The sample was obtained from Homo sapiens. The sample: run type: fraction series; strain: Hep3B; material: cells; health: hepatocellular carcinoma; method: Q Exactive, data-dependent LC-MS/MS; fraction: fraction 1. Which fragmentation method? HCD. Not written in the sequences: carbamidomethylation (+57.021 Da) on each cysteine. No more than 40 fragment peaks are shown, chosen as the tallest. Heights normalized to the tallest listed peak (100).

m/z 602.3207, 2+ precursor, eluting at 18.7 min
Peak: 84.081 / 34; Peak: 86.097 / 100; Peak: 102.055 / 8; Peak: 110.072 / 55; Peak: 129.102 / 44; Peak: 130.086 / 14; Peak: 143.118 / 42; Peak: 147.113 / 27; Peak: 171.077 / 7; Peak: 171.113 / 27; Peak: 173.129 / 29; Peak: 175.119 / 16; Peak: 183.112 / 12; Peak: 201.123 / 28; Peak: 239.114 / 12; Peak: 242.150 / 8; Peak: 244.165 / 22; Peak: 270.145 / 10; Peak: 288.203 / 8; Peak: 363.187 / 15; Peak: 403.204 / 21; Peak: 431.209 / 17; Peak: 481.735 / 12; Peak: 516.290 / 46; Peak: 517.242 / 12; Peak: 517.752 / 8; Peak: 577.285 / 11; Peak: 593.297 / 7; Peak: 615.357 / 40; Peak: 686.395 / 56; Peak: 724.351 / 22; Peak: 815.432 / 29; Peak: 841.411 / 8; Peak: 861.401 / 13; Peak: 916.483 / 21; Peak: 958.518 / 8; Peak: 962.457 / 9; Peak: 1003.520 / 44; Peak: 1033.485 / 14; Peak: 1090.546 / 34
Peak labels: y1 at 175.12 | y3 at 403.20 | y4 at 516.29 | y5 at 615.36 | y6 at 686.40 | y7 at 815.43 | y8 at 916.48 | y9 at 1003.52 | y10 at 1090.55 | b2 at 201.12 | b2-H2O at 183.11 | b3-H2O at 270.15 | a2 at 173.13 | AV-CO internal at 143.12 | AV internal at 171.11 | imm(L/I) at 86.10 | imm(E) at 102.06
Suggested sequence: ISSTEAVLNNR
Assignment confidence: 99%
Molecular formula: C49H86N16O19
Calculated monoisotopic mass: 1202.6255 Da
Explained intensity: 59%
Cleavages seen: 9 of 10
Measured neutral mass: 1202.627 Da
Stretches of unproven order: none